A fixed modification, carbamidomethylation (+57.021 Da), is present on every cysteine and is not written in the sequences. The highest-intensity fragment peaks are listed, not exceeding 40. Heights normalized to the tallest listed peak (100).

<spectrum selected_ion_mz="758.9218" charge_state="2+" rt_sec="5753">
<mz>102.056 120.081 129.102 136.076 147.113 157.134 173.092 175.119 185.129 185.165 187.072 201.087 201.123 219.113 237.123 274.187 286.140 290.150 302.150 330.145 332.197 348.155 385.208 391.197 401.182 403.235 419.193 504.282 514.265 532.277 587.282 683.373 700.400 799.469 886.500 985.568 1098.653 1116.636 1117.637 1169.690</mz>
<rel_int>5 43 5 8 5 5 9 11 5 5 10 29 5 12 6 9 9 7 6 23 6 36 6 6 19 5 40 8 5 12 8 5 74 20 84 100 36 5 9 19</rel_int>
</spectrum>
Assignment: EAFAIVSVPLSEVR
Confidence: 0.90
Also possible: EAFAIVSVPVSEIR, probability 0.05
More than one sequence is compatible with the scan.
Mods: none | Formula: C69H113N17O21 | Precursor error: -0.4 ppm | Share of listed intensity explained: 89% | Protein: Inositol 1,4,5-trisphosphate-gated calcium channel ITPR2 (ITPR2, Q14571) | Location: 427-440 | Species: Homo sapiens | Residues whose order the peaks leave open: E1-A2, P9-E12
Assigned peaks (first sequence): 102.056: a1; 120.081: imm. F; 157.134: int(AI-CO); 173.092: a2; 175.119: y1; 185.129: int(AI); 201.087: b2; 201.123: int(LS); 219.113: int(AF); 274.187: y2; 290.150: int(AFA); 330.145: b3-H2O; 332.197: int(FAI); 348.155: b3; 391.197: a4; 401.182: b4-H2O; 403.235: int(AFAI); 419.193: b4; 504.282: a5; 514.265: b5-H2O; 532.277: b5; 683.373: y6-NH3; 700.400: y6; 799.469: y7; 886.500: y8; 985.568: y9; 1098.653: y10; 1169.690: y11

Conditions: Sample species: Homo sapiens. Sample conditions: material: saliva; clinical group: healthy; fraction: 1. Proteins were subjected to digestion with trypsin. Precursor fragmentation: HCD.